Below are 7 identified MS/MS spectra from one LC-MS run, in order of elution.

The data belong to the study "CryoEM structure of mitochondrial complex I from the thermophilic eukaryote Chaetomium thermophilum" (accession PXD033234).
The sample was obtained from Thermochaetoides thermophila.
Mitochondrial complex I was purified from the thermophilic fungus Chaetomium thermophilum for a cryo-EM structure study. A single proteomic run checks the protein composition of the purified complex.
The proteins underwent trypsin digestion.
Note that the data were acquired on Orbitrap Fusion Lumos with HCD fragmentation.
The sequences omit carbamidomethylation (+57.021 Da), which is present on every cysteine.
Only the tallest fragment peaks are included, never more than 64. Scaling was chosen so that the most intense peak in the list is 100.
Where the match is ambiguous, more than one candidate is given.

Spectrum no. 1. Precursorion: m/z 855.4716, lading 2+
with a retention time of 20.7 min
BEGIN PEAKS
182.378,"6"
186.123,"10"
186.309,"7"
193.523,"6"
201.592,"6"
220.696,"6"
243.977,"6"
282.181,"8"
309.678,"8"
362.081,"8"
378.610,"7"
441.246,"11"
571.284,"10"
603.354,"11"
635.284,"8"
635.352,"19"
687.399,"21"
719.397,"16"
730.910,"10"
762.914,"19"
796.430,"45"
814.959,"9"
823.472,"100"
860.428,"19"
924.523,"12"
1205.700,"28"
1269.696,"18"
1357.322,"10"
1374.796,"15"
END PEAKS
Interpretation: GKSPAPIAKPKPESM[Oxidation]R
Confidence in the match: 0.90
Modifications: oxidation on M15
Elemental formula: C74H128N22O22S
Order not shown by the fragments: G1-K2, P4-A5, P6-K9, P10-K11, P12-R16
Fragment ions:
BEGIN PEAKS
182.378,"6" (?)
186.123,"10" (b2)
186.309,"7" (?)
193.523,"6" (?)
201.592,"6" (?)
220.696,"6" (?)
243.977,"6" (?)
282.181,"8" (int API)
309.678,"8" (?)
362.081,"8" (?)
378.610,"7" (?)
441.246,"11" (b5)
571.284,"10" (y5-CH4SO)
603.354,"11" (y11-CH4SO 2+)
635.284,"8" (y5)
635.352,"19" (y11 2+)
687.399,"21" (y13-CH4SO 2+)
719.397,"16" (y13 2+)
730.910,"10" (y14-CH4SO 2+)
762.914,"19" (y14 2+)
796.430,"45" (y7-CH4SO)
814.959,"9" (?)
823.472,"100" (parent-CH4SO 2+)
860.428,"19" (y7)
924.523,"12" (y8-CH4SO)
1205.700,"28" (y11-CH4SO)
1269.696,"18" (y11)
1357.322,"10" (?)
1374.796,"15" (?)
END PEAKS

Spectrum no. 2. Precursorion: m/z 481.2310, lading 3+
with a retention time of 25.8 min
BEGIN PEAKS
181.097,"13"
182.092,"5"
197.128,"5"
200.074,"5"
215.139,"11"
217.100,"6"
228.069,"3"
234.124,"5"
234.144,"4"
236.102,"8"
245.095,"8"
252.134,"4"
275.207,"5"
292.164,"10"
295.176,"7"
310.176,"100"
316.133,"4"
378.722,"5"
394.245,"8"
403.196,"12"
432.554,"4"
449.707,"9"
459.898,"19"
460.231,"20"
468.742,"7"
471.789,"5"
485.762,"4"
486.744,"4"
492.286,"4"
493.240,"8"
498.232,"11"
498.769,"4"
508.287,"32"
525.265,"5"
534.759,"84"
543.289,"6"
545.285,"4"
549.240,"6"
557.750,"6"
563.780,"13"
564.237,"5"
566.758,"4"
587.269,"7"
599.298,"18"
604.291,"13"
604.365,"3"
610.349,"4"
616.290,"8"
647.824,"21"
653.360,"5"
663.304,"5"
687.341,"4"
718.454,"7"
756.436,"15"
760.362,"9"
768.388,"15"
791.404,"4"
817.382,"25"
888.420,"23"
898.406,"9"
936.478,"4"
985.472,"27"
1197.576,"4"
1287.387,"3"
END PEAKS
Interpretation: M[Oxidation]PAGPVRYEDYK
Confidence in the match: 0.90
Modifications: oxidation on M1
Elemental formula: C64H96N16O20S
Order not shown by the fragments: G4-P5, V6-D10, Y11-K12
Fragment ions:
BEGIN PEAKS
181.097,"13" (b2-CH4SO)
182.092,"5" (?)
197.128,"5" (?)
200.074,"5" (?)
215.139,"11" (?)
217.100,"6" (a2)
228.069,"3" (?)
234.124,"5" (?)
234.144,"4" (?)
236.102,"8" (?)
245.095,"8" (b2)
252.134,"4" (b3-CH4SO)
275.207,"5" (?)
292.164,"10" (y2-H2O)
295.176,"7" (?)
310.176,"100" (y2)
316.133,"4" (b3)
378.722,"5" (?)
394.245,"8" (?)
403.196,"12" (?)
432.554,"4" (?)
449.707,"9" (?)
459.898,"19" (parent-CH4SO 3+)
460.231,"20" (parent-CH4SO 3+ M+1)
468.742,"7" (?)
471.789,"5" (?)
485.762,"4" (?)
486.744,"4" (y7 2+)
492.286,"4" (?)
493.240,"8" (?)
498.232,"11" (?)
498.769,"4" (?)
508.287,"32" (?)
525.265,"5" (?)
534.759,"84" (?)
543.289,"6" (?)
545.285,"4" (?)
549.240,"6" (?)
557.750,"6" (b10-H2O 2+)
563.780,"13" (y9 2+)
564.237,"5" (int RYED)
566.758,"4" (b10 2+)
587.269,"7" (?)
599.298,"18" (y10 2+)
604.291,"13" (?)
604.365,"3" (?)
610.349,"4" (?)
616.290,"8" (?)
647.824,"21" (y11 2+)
653.360,"5" (?)
663.304,"5" (?)
687.341,"4" (?)
718.454,"7" (?)
756.436,"15" (?)
760.362,"9" (int PVRYED)
768.388,"15" (?)
791.404,"4" (?)
817.382,"25" (?)
888.420,"23" (?)
898.406,"9" (?)
936.478,"4" (?)
985.472,"27" (?)
1197.576,"4" (?)
1287.387,"3" (?)
END PEAKS

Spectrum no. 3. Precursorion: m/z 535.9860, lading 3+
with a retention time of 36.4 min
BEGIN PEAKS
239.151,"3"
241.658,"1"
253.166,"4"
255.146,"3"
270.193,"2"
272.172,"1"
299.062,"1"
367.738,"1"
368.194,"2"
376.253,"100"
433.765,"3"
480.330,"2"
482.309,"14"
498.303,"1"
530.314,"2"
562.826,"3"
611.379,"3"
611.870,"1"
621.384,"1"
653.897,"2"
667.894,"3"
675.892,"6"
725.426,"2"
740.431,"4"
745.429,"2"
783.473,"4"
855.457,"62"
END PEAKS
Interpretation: VRELLEDLRPLPR
Confidence in the match: 0.99
Modifications: none
Elemental formula: C71H124N22O20
Order not shown by the fragments: V1-R2, E3-L4, L5-E6, L8-R9, P10-L11, P12-R13
Fragment ions:
BEGIN PEAKS
239.151,"3" (b2-NH3)
241.658,"1" (y4 2+)
253.166,"4" (?)
255.146,"3" (y2-NH3)
270.193,"2" (int LR)
272.172,"1" (y2)
299.062,"1" (?)
367.738,"1" (y6-NH3 2+)
368.194,"2" (b3-NH3)
376.253,"100" (y6 2+)
433.765,"3" (y7 2+)
480.330,"2" (int LRPL)
482.309,"14" (y4)
498.303,"1" (b4)
530.314,"2" (parent-NH3 3+)
562.826,"3" (b9 2+)
611.379,"3" (?)
611.870,"1" (?)
621.384,"1" (y5-NH3)
653.897,"2" (?)
667.894,"3" (b11 2+)
675.892,"6" (y11 2+)
725.426,"2" (?)
740.431,"4" (b6)
745.429,"2" (y12-NH3 2+)
783.473,"4" (?)
855.457,"62" (b7)
END PEAKS

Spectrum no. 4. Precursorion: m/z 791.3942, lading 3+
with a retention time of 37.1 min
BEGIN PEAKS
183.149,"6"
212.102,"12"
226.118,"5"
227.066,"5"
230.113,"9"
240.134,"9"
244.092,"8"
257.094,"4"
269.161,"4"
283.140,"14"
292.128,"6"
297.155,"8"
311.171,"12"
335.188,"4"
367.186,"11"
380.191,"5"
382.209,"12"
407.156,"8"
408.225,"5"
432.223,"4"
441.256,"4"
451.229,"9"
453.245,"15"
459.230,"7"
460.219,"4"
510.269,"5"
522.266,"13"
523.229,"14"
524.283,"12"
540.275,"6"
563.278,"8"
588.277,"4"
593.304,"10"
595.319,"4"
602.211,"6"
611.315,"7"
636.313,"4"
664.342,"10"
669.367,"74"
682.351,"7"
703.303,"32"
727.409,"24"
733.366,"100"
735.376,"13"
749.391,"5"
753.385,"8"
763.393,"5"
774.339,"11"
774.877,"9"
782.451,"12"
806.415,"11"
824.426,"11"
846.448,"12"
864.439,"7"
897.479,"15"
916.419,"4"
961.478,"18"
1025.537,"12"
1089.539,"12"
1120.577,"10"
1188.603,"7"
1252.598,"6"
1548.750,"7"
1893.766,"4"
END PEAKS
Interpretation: AASAPAAAAAAPGAAYQDIPISNM[Oxidation]R
Confidence in the match: 0.99
Modifications: oxidation on M24
Elemental formula: C101H162N30O34S
Order not shown by the fragments: A1-S3, A4-A7, P12-A15, S22-R25
Fragment ions:
BEGIN PEAKS
183.149,"6" (?)
212.102,"12" (b3-H2O)
226.118,"5" (int APG)
227.066,"5" (?)
230.113,"9" (b3)
240.134,"9" (int APA)
244.092,"8" (int QD)
257.094,"4" (?)
269.161,"4" (?)
283.140,"14" (b4-H2O)
292.128,"6" (int YQ)
297.155,"8" (int AAPG)
311.171,"12" (int APAA)
335.188,"4" (y6-CH4SO 2+)
367.186,"11" (y6 2+)
380.191,"5" (b5-H2O)
382.209,"12" (int PAAAA)
407.156,"8" (int YQD)
408.225,"5" (?)
432.223,"4" (?)
441.256,"4" (?)
451.229,"9" (b6-H2O)
453.245,"15" (int PAAAAA)
459.230,"7" (y4-CH4SO)
460.219,"4" (int PGAAY)
510.269,"5" (?)
522.266,"13" (b7-H2O)
523.229,"14" (y4)
524.283,"12" (?)
540.275,"6" (b7)
563.278,"8" (?)
588.277,"4" (int PGAAYQ)
593.304,"10" (b8-H2O)
595.319,"4" (?)
602.211,"6" (?)
611.315,"7" (b8)
636.313,"4" (y5)
664.342,"10" (b9-H2O)
669.367,"74" (y6-CH4SO)
682.351,"7" (b9)
703.303,"32" (?)
727.409,"24" (?)
733.366,"100" (y6)
735.376,"13" (b10-H2O)
749.391,"5" (?)
753.385,"8" (b10)
763.393,"5" (?)
774.339,"11" (?)
774.877,"9" (y14 2+)
782.451,"12" (y7-CH4SO)
806.415,"11" (b11-H2O)
824.426,"11" (b11)
846.448,"12" (y7)
864.439,"7" (?)
897.479,"15" (y8-CH4SO)
916.419,"4" (?)
961.478,"18" (y8)
1025.537,"12" (y9-CH4SO)
1089.539,"12" (y9)
1120.577,"10" (b15)
1188.603,"7" (y10-CH4SO)
1252.598,"6" (y10)
1548.750,"7" (y14)
1893.766,"4" (?)
END PEAKS

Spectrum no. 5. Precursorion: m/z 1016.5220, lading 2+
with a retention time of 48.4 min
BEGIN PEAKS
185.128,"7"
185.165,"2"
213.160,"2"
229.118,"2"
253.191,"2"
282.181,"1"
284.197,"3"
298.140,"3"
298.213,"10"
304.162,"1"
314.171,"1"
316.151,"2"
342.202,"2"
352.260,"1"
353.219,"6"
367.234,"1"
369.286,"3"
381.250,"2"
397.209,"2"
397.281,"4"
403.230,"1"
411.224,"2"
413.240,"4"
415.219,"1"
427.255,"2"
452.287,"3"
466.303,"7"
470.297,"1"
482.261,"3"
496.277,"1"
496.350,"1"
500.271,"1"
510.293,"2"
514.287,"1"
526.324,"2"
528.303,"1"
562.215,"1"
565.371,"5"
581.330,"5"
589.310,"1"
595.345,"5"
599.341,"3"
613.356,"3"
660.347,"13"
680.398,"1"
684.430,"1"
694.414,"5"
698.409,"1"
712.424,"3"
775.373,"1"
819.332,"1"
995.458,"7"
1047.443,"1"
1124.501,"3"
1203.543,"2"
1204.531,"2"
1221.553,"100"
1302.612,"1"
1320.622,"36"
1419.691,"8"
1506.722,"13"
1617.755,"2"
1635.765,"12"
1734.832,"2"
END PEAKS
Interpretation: LALVESVVPEGYDAWVER
Confidence in the match: 0.99
Modifications: none
Elemental formula: C93H142N22O29
Order not shown by the fragments: L1-A2, G11-Y12, E17-R18
Fragment ions:
BEGIN PEAKS
185.128,"7" (b2)
185.165,"2" (int LV-CO)
213.160,"2" (int LV)
229.118,"2" (int VE)
253.191,"2" (?)
282.181,"1" (?)
284.197,"3" (int ALV)
298.140,"3" (int VES-H2O)
298.213,"10" (b3)
304.162,"1" (y2)
314.171,"1" (?)
316.151,"2" (int VES)
342.202,"2" (int LVE)
352.260,"1" (?)
353.219,"6" (?)
367.234,"1" (?)
369.286,"3" (a4)
381.250,"2" (?)
397.209,"2" (?)
397.281,"4" (b4)
403.230,"1" (y3)
411.224,"2" (?)
413.240,"4" (int ALVE)
415.219,"1" (int VESV)
427.255,"2" (?)
452.287,"3" (?)
466.303,"7" (?)
470.297,"1" (?)
482.261,"3" (?)
496.277,"1" (?)
496.350,"1" (?)
500.271,"1" (?)
510.293,"2" (?)
514.287,"1" (?)
526.324,"2" (b5)
528.303,"1" (?)
562.215,"1" (int PEGYD)
565.371,"5" (?)
581.330,"5" (?)
589.310,"1" (y4)
595.345,"5" (b6-H2O)
599.341,"3" (?)
613.356,"3" (b6)
660.347,"13" (y5)
680.398,"1" (?)
684.430,"1" (a7)
694.414,"5" (b7-H2O)
698.409,"1" (?)
712.424,"3" (b7)
775.373,"1" (y6)
819.332,"1" (?)
995.458,"7" (y8)
1047.443,"1" (?)
1124.501,"3" (y9)
1203.543,"2" (y10-H2O)
1204.531,"2" (y10-NH3)
1221.553,"100" (y10)
1302.612,"1" (y11-H2O)
1320.622,"36" (y11)
1419.691,"8" (y12)
1506.722,"13" (y13)
1617.755,"2" (y14-H2O)
1635.765,"12" (y14)
1734.832,"2" (y15)
END PEAKS

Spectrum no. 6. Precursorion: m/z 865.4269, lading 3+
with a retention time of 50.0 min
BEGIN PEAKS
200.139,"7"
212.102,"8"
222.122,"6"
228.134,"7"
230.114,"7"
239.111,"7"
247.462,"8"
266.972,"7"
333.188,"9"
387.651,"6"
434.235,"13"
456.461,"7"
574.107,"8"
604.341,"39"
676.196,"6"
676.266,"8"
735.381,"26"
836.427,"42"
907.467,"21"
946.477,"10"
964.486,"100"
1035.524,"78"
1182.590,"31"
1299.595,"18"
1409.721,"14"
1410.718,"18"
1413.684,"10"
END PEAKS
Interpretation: EKEDWVNNGIGGLFAGATMGLTTGR
Confidence in the match: 0.90
Modifications: none
Elemental formula: C112H176N32O37S
Order not shown by the fragments: E1-I10, G20-L21, T23-R25
Fragment ions:
BEGIN PEAKS
200.139,"7" (?)
212.102,"8" (int GAT-H2O)
222.122,"6" (?)
228.134,"7" (int GIG)
230.114,"7" (int GAT)
239.111,"7" (?)
247.462,"8" (?)
266.972,"7" (?)
333.188,"9" (y3)
387.651,"6" (?)
434.235,"13" (y4)
456.461,"7" (?)
574.107,"8" (?)
604.341,"39" (y6)
676.196,"6" (?)
676.266,"8" (?)
735.381,"26" (y7)
836.427,"42" (y8)
907.467,"21" (y9)
946.477,"10" (y10-H2O)
964.486,"100" (y10)
1035.524,"78" (y11)
1182.590,"31" (y12)
1299.595,"18" (b12)
1409.721,"14" (y15)
1410.718,"18" (y15 M+1)
1413.684,"10" (?)
END PEAKS

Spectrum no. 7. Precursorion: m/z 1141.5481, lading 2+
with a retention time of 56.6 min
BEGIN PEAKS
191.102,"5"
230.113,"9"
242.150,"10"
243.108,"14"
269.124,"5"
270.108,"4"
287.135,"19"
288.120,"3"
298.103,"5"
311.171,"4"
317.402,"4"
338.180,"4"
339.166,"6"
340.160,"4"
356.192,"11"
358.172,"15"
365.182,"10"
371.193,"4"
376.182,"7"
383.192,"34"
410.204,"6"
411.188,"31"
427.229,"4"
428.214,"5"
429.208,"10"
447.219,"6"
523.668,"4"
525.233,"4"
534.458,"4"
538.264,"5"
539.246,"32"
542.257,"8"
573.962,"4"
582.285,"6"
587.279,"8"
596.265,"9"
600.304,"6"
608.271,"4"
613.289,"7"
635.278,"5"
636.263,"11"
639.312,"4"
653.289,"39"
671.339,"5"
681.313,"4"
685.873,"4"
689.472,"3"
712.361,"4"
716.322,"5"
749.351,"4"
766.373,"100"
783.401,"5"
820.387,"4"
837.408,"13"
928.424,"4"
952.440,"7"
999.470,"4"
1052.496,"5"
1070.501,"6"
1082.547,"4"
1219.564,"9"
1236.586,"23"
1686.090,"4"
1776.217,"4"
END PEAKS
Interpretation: [Gln->pyro-Glu]-QGEIQNLADANVAAAVESAAAGGTA
Confidence in the match: 0.90
Modifications: cyclisation to pyroglutamate on the N-terminus
Elemental formula: C94H152N28O38
Order not shown by the fragments: Q1-E3, A10-V12, A13-A19, A21-G23, T24-A25
Fragment ions:
BEGIN PEAKS
191.102,"5" (y2)
230.113,"9" (y3-H2O)
242.150,"10" (int IQ)
243.108,"14" (int QN)
269.124,"5" (?)
270.108,"4" (a3)
287.135,"19" (y4-H2O)
288.120,"3" (int ESA)
298.103,"5" (b3)
311.171,"4" (?)
317.402,"4" (?)
338.180,"4" (?)
339.166,"6" (?)
340.160,"4" (?)
356.192,"11" (int IQN)
358.172,"15" (y5-H2O)
365.182,"10" (?)
371.193,"4" (int EIQ)
376.182,"7" (y5)
383.192,"34" (a4)
410.204,"6" (?)
411.188,"31" (b4)
427.229,"4" (int QNLA)
428.214,"5" (int GEIQ)
429.208,"10" (y6-H2O)
447.219,"6" (y6)
523.668,"4" (?)
525.233,"4" (?)
534.458,"4" (?)
538.264,"5" (?)
539.246,"32" (b5)
542.257,"8" (?)
573.962,"4" (?)
582.285,"6" (?)
587.279,"8" (y8-H2O)
596.265,"9" (?)
600.304,"6" (?)
608.271,"4" (?)
613.289,"7" (?)
635.278,"5" (b6-H2O)
636.263,"11" (b6-NH3)
639.312,"4" (?)
653.289,"39" (b6)
671.339,"5" (?)
681.313,"4" (?)
685.873,"4" (?)
689.472,"3" (?)
712.361,"4" (?)
716.322,"5" (y9-H2O)
749.351,"4" (b7-NH3)
766.373,"100" (b7)
783.401,"5" (?)
820.387,"4" (b8-NH3)
837.408,"13" (b8)
928.424,"4" (?)
952.440,"7" (b9)
999.470,"4" (?)
1052.496,"5" (?)
1070.501,"6" (?)
1082.547,"4" (?)
1219.564,"9" (b12-NH3)
1236.586,"23" (b12)
1686.090,"4" (?)
1776.217,"4" (?)
END PEAKS